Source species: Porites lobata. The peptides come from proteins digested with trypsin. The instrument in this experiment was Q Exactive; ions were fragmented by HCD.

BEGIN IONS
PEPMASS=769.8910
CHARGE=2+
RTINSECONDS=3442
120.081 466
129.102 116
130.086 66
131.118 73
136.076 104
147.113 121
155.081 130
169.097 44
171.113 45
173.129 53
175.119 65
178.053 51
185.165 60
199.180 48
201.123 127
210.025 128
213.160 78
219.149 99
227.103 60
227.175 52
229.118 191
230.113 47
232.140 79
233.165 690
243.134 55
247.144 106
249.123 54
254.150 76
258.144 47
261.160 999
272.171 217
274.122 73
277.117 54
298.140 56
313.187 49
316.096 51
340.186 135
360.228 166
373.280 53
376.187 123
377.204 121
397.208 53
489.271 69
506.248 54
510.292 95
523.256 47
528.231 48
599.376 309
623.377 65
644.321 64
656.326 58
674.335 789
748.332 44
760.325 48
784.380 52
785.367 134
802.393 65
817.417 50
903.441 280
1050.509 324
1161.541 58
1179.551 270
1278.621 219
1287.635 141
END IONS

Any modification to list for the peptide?
No modifications to list.

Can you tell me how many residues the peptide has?
13 residues long.

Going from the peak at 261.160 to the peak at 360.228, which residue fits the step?
The separation is 99.068, consistent with valine (V) at residue mass 99.068.

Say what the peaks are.
y1 +K: 147.113
y3 +TE: 377.204
y4 +E: 506.248
y6 +PA: 674.335
y7 +Q: 802.393
y8 +T: 903.441
y9 +F: 1050.509
y10 +E: 1179.551
y11 +V: 1278.621
b2 +IF: 261.160
b3 +V: 360.228
b4 +E: 489.271
y1-H2O: 129.102
y1-NH3: 130.086
y2-H2O: 258.144
y6-H2O: 656.326
y7-H2O: 784.380
y7-NH3: 785.367
y10-H2O: 1161.541
a2: 233.165
internal-PA: 169.097
internal-VE-CO: 201.123
internal-FV-CO: 219.149
internal-VE: 229.118
internal-TQ: 230.113
internal-FV: 247.144
internal-FT: 249.123
internal-EF: 277.117
internal-PAE: 298.140
internal-FVE: 376.187
internal-FVEF: 523.256
internal-PAETE: 528.231
imm F: 120.081

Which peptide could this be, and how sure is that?
IFVEFTQPAETEK
Conf.: 0.99
Alternatives: -

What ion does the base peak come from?
The m/z 261.160 peak is b2, meaning the first 2 residues (IF), charge 1+.

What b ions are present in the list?
b2, b3 and b4.

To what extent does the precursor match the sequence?
+0.7 ppm, based on a calculated m/z of 769.8905.